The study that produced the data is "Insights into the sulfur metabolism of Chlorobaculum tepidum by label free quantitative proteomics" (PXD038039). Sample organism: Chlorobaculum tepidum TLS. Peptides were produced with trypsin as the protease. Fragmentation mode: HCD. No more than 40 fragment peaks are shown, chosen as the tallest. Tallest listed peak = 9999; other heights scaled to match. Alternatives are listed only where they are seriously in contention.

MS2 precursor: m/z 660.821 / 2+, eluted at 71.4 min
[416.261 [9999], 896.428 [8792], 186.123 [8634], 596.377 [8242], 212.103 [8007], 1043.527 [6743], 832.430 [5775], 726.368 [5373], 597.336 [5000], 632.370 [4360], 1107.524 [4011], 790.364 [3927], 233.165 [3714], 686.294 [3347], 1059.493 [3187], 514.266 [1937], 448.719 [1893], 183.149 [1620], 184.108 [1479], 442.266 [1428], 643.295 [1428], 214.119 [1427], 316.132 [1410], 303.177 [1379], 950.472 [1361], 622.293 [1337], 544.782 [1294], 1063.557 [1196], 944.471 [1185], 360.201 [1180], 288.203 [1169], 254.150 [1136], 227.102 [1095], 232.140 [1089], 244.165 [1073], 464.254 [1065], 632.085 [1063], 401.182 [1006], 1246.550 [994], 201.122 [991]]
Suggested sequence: NVPNPIYM[Dioxidation]QGR
Estimated probability: 90%
Elemental formula: C56H89N17O18S; Calculated mass: 1319.6292 Da; Bonds covered: 5 of 10; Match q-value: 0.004; Organism: Chlorobaculum tepidum; Measured neutral mass: 1319.627 Da
Peak annotations:
y2: 232.140
y3: 360.201
y5: 686.294
y7: 896.428
y7^2: 448.719
y9: 1107.524
b2: 214.119
a2: 186.123